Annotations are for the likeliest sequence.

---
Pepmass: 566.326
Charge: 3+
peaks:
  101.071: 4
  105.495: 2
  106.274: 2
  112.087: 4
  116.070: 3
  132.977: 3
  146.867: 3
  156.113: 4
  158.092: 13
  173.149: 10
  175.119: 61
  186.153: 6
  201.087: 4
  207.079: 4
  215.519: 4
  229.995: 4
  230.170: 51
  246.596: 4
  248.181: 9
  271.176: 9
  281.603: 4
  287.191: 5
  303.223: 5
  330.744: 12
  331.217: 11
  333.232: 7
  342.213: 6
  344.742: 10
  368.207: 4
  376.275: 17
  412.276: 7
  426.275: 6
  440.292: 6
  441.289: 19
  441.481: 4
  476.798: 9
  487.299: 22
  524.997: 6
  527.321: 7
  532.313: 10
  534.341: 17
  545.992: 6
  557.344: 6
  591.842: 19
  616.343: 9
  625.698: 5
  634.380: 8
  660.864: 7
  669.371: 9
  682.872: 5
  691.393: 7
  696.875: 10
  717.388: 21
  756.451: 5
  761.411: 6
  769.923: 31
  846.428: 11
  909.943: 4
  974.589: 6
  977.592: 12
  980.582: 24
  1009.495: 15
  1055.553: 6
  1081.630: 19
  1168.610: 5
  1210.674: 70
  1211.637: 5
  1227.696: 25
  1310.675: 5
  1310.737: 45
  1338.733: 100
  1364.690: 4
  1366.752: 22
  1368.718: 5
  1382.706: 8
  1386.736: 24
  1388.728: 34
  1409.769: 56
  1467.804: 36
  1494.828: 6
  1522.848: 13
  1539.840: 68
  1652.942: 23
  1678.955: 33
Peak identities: nothing assigned
Possible sequences: unidentified

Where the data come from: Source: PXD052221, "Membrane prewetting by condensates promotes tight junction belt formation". Origin (species): Canis lupus familiaris. Sample details: strain: MDCK-II. The proteins underwent trypsin digestion. The peptides were measured on Orbitrap Fusion Lumos.